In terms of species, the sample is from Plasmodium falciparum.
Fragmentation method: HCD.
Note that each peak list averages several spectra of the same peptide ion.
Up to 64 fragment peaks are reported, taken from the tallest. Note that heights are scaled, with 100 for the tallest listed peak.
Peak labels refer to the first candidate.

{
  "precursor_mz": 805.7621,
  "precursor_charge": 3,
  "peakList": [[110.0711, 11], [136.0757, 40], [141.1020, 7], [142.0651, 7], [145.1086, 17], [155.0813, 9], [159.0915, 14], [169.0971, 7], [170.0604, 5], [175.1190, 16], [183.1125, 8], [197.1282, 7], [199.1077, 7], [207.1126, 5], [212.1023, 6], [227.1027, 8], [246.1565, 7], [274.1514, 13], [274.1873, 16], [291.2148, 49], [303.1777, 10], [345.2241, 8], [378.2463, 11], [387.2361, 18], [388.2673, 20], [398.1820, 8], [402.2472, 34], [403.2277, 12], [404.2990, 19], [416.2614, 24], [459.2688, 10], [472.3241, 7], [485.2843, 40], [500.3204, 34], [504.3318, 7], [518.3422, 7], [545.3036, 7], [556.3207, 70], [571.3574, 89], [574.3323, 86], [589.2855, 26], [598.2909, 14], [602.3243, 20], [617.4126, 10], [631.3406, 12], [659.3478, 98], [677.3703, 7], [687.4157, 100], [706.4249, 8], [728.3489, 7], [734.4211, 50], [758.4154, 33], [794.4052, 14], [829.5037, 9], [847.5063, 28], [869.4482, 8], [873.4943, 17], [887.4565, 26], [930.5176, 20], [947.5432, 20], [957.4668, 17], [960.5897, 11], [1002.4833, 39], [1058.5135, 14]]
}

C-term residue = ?
The residue is arginine (R).

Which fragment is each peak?
110.0711 H immonium | 136.0757 Y immonium | 145.1086 cleaved tag | 175.1190 y1 | 246.1565 a1 | 274.1514 b1 | 274.1873 y2 | 387.2361 b2 | 398.1820 int. PYH | 403.2277 y3 | 472.3241 a3 | 500.3204 b3 | 571.3574 b4 | 589.2855 y9-18^2 | 598.2909 y9^2 | 631.3406 y5 | 706.4249 a5 | 728.3489 y11^2 | 734.4211 b5 | 794.4052 y6 | 847.5063 b6 | 957.4668 y7 | 960.5897 b7 | 1058.5135 y8

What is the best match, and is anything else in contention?
1. [iTRAQ4plex]-EILAYLLPYHTYYLDEVR: confident, 99%

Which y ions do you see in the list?
y1, y2, y3, y5, y6, y7, y8, y9 and y11.

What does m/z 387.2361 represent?
m/z 387.2361 is assigned as b2, that is, the first 2 residues (EI), charge 1+.

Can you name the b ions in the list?
b1, b2, b3, b4, b5, b6 and b7.